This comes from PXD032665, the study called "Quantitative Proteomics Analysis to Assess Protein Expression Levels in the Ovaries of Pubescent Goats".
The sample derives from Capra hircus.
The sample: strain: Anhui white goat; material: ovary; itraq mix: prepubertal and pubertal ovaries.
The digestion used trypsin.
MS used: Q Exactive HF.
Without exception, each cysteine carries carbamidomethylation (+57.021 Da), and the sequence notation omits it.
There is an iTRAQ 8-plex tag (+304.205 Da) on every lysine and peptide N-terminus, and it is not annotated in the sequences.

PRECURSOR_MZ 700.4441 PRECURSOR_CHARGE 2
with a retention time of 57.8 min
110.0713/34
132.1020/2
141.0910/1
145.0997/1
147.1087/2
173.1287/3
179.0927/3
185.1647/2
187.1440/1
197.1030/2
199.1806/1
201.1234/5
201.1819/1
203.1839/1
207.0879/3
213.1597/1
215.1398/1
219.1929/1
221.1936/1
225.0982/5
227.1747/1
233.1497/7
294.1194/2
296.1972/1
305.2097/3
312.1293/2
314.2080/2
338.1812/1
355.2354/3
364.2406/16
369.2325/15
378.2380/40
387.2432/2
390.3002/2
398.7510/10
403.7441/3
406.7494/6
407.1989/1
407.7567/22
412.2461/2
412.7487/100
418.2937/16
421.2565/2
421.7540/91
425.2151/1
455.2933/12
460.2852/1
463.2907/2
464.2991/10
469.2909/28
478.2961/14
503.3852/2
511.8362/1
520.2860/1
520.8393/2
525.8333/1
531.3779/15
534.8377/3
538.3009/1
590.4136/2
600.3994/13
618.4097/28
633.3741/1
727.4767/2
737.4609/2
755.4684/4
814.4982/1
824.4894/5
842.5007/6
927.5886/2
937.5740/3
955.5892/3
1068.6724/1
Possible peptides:
#1 LLSHSLLVTL (99%)
PTMs: only the fixed ones
Chemical formula: C58[13C]7H114N15[15N]O17
Monoisotopic mass: 1398.8753 Da
Backbone bonds with an ion: 9 of 9
Peptide ends: one end was not made by the enzyme
Order not shown by the fragments: none
Peaks accounted for: 110.0713 imm(H) | 132.1020 y1 | 173.1287 int(LS-28) | 185.1647 int(LV-28) | 197.1030 int(SH-28) | 199.1806 int(LL-28) | 201.1234 int(LS) | 207.0879 int(SH-18) | 213.1597 int(LV) | 215.1398 y2-18 | 225.0982 int(SH) | 227.1747 int(LL) | 233.1497 y2 | 294.1194 int(SHS-18) | 305.2097 tag ion | 312.1293 int(SHS) | 314.2080 y3-18 | 338.1812 int(LSH) | 390.3002 a1 | 412.7487 b5-18(2+) | 418.2937 b1 | 421.7540 b5(2+) | 425.2151 int(LSHS) | 469.2909 b6-18(2+) | 478.2961 b6(2+) | 503.3852 a2 | 525.8333 b7-18(2+) | 531.3779 b2 | 534.8377 b7(2+) | 590.4136 a3 | 600.3994 b3-18 | 618.4097 b3 | 727.4767 a4 | 737.4609 b4-18 | 755.4684 b4 | 824.4894 b5-18 | 842.5007 b5 | 927.5886 a6 | 937.5740 b6-18 | 955.5892 b6 | 1068.6724 b7